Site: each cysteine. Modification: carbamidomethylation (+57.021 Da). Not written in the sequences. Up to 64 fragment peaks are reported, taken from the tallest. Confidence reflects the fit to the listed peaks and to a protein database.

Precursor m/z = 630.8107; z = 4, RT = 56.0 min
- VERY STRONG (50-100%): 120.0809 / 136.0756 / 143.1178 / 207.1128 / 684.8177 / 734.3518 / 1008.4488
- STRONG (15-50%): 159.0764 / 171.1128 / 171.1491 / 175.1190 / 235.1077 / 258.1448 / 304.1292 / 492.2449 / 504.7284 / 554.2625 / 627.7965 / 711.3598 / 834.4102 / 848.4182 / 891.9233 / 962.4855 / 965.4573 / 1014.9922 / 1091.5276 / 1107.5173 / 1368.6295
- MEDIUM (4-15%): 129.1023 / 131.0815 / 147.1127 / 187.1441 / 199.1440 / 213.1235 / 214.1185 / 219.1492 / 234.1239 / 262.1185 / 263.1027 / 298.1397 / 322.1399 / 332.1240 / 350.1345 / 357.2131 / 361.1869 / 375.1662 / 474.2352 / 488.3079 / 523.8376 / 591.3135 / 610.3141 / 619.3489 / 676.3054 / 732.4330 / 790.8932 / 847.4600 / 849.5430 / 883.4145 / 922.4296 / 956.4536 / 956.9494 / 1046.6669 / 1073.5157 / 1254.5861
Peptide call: AYSAVVFDSLVNFVCHTCFKR
Assignment confidence: confident
Modified residues: only the fixed ones
Matched intensity: 88%
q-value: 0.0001
From protein: Histone-lysine N-methyltransferase SMYD1 (SMYD1, Q8NB12)
Position in protein: 38-58
Protein's organism: Homo sapiens
Explained peaks: 175.1190: y1 +R; 610.3141: y4 +CFK; 711.3598: y5 +T; 848.4182: y6 +H; 1008.4488: y7 +C; 504.7284: y7 2+; 1107.5173: y8 +V; 554.2625: y8 2+; 1254.5861: y9 +F; 627.7965: y9 2+; 1368.6295: y10 +N; 684.8177: y10 2+; 734.3518: y11 2+ +V; 790.8932: y12 2+ +L; 834.4102: y13 2+ +S; 891.9233: y14 2+ +D; 965.4573: y15 2+ +F; 1014.9922: y16 2+ +V; 235.1077: b2 +AY; 322.1399: b3 +S; 492.2449: b5 +AV; 591.3135: b6 +V; 676.3054: y10-NH3 2+; 883.4145: y14-NH3 2+; 956.4536: y15-H2O 2+; 956.9494: y15-NH3 2+; 1091.5276: y18-NH3 2+; 304.1292: b3-H2O; 375.1662: b4-H2O; 474.2352: b5-H2O; 922.4296: b9-H2O; 207.1128: a2; 131.0815: internal SA-CO; 143.1178: internal AV-CO; 159.0764: internal SA; 171.1128: internal AV; 171.1491: internal VV-CO; 199.1440: internal VV; 214.1185: internal VN; 234.1239: internal NF-CO; 258.1448: internal SAV; 262.1185: internal NF; 263.1027: internal FD; 332.1240: internal FDS-H2O; 350.1345: internal FDS; 357.2131: internal SAVV; 361.1869: internal VNF; 120.0809: Imm-F; 136.0756: Imm-Y

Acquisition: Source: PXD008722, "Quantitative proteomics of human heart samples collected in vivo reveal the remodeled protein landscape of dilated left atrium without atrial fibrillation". The sample material stems from Homo sapiens. For digestion, trypsin was used. Peptides were fragmented with HCD and the spectra were recorded on Q Exactive.